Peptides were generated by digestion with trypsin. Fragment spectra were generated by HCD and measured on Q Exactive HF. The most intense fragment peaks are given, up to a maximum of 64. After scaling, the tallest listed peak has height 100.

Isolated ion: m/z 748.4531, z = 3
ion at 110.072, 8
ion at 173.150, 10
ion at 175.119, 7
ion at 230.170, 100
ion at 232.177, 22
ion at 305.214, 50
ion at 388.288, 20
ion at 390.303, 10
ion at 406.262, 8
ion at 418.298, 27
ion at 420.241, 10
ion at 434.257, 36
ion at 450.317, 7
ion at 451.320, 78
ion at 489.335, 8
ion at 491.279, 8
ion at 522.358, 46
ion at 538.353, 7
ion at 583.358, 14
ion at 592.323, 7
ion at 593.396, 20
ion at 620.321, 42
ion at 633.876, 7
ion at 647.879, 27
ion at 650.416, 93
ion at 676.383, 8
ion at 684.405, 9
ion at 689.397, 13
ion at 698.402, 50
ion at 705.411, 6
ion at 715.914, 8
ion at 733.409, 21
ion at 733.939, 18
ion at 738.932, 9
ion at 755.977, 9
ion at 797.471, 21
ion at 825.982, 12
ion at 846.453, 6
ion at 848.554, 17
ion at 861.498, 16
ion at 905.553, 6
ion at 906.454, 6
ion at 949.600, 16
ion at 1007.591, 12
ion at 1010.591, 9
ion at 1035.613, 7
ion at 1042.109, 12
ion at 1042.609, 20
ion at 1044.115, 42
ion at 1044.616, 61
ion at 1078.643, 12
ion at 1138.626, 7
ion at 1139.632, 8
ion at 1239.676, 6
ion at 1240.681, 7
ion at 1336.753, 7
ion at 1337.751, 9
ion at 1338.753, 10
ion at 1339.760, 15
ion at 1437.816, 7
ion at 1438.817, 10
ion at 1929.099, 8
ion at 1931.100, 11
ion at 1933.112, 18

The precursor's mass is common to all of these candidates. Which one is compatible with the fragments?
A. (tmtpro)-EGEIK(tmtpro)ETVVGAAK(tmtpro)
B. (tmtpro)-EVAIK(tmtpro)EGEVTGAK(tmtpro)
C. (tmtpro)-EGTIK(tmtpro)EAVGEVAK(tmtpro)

A
Number of matched b and y ions: 19 for A, 5 for B and 9 for C.

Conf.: 99%
Assigned peaks: whole tag at 305.214, a1 at 406.262, b1 at 434.257, y1 at 451.320, b2 at 491.279, y2 at 522.358, b5(2+) at 583.358, a3 at 592.323, y3 at 593.396, b3 at 620.321, b6(2+) at 647.879, y4 at 650.416, b7-H2O(2+) at 689.397, b7(2+) at 698.402, a4 at 705.411, b4 at 733.409, b8-H2O(2+) at 738.932, y9(2+) at 755.977, b9(2+) at 797.471, b10(2+) at 825.982, y6 at 848.554, b11(2+) at 861.498, y12(2+) at 905.553, y7 at 949.600, y8 at 1078.643